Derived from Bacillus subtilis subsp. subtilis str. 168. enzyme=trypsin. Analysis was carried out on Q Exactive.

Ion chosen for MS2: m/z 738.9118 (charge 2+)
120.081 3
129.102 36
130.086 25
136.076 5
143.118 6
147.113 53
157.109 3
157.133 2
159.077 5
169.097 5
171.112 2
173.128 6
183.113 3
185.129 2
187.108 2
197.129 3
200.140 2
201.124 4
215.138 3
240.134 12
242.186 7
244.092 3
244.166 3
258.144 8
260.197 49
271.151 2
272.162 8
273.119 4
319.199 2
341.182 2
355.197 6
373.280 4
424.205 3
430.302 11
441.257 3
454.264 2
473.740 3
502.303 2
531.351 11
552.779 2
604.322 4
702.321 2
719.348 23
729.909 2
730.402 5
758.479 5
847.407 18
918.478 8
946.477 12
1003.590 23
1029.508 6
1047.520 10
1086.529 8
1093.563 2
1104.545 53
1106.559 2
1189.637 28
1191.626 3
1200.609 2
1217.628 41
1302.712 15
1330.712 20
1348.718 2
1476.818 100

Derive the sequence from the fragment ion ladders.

Neutral mass 1475.809 Da (precursor m/z 738.9118, 2+).

Series: y; read from: C-terminus; start: water plus a proton (19.018):
y1 147.113: +128.095 = K
y2 260.197: +113.084 = L/I
y3 373.280: +113.083 = L/I
y4 430.302: +57.022 = G
y5 531.351: +101.049 = T
y7 758.479: +227.128 = tentatively A + R, or L/I + N, or Q + V, order unknown
Gap between the last y ion and the whole peptide (MH+): 718.34 = a gap of unknown composition

Stepping through the b ions from the N-terminus, beginning from a proton (1.007):
b2 271.151: +270.144 = tentatively N + R, order unknown
b4 441.257: +170.106 = tentatively A + V, or G + L/I, order unknown
b5 604.322: +163.065 = Y
b6 719.348: +115.026 = D
b7 847.407: +128.059 = Q
b8 946.477: +99.070 = V
b9 1047.520: +101.043 = T
b10 1104.545: +57.025 = G
b11 1217.628: +113.083 = L/I
b12 1330.712: +113.084 = L/I
Delta (MH+ - H2O - last b): 128.09 = K

Result: [gap 270.144][gap 170.106]YDQVTGLLK, incomplete where a mass is shown. L is written for L/I.

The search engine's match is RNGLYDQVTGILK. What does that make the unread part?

270.144 Da is RN, whose residues add up to 270.144.
170.106 Da is GL, whose residues add up to 170.106.
Total: 1475.810 Da calculated, 1475.809 Da from the precursor.

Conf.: 0.99
Interpreted peaks:
147.113: y1+
260.197: y2+
373.280: y3+
430.302: y4+
531.351: y5+
758.479: y7+
271.151: b2+
441.257: b4+
604.322: b5+
719.348: b6+
847.407: b7+
424.205: b7++
946.477: b8+
473.740: b8++
1047.520: b9+
1104.545: b10+
552.779: b10++
1217.628: b11+
1330.712: b12+
129.102: y1-H2O+
130.086: y1-NH3+
242.186: y2-H2O+
1189.637: y11-NH3+
1302.712: y12-H2O+
702.321: b6-NH3+
1029.508: b9-H2O+
1086.529: b10-H2O+
1200.609: b11-NH3+
918.478: a8+
729.909: prec-H2O++
730.402: prec-NH3++
1476.818: prec+
143.118: int. GL-CO
159.077: int. TG
171.112: int. GL
173.128: int. VT-CO
183.113: int. VT-H2O
201.124: int. VT
240.134: int. VTG-H2O
244.092: int. DQ
258.144: int. VTG
272.162: int. TGI
136.076: imm(Y)